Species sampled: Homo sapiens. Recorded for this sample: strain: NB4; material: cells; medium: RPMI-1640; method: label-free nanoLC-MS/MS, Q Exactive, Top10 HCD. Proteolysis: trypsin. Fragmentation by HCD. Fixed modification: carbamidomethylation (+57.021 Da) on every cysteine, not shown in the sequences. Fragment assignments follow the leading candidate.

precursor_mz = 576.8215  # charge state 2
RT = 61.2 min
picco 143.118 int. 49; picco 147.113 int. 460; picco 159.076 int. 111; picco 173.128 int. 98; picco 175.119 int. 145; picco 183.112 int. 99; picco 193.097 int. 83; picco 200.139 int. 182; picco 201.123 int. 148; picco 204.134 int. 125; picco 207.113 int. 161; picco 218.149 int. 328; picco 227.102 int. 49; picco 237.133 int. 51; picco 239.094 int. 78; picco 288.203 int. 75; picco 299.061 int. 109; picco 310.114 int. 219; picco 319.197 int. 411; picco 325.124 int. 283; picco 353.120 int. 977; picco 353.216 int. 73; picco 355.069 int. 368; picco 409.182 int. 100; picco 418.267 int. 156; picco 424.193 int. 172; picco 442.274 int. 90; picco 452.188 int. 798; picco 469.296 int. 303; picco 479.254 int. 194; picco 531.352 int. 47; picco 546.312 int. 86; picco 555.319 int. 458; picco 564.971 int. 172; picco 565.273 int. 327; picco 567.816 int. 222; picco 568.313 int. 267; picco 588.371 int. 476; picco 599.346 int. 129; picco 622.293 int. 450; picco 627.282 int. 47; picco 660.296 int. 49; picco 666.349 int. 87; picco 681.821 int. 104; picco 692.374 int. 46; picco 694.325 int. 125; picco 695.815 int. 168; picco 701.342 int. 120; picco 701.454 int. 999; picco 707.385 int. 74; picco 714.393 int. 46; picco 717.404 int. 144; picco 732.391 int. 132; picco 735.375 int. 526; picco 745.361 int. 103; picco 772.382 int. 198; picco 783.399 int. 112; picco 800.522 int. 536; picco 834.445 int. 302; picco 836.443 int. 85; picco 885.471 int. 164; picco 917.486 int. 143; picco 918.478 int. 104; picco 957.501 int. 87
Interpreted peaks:
y1 147.113
y2-H2O 200.139
y2-NH3 201.123
y2 218.149
internal HV 237.133
y3 319.197
a3 325.124
b3 353.120
y4 418.267
a4 424.193
b4 452.188
y9++ 469.296
y5 531.352
b5 565.273
parent-H2O++ 567.816
parent-NH3++ 568.313
y6 588.371
b6 622.293
y7 701.454
a7 707.385
b7 735.375
y8 800.522
b8 834.445
b9-H2O 917.486
ID: (+43.01)-GDHVIGIVTAK, 0.99
Formula: C50H85N15O16; Calculated monoisotopic mass: 1151.6299 Da; Mass error: -1.2 ppm; Matched intensity: 63%; Protein match: Exosome complex component RRP40 (EXOSC3, Q9NQT5); Taxon: Homo sapiens; Measured neutral mass: 1151.628 Da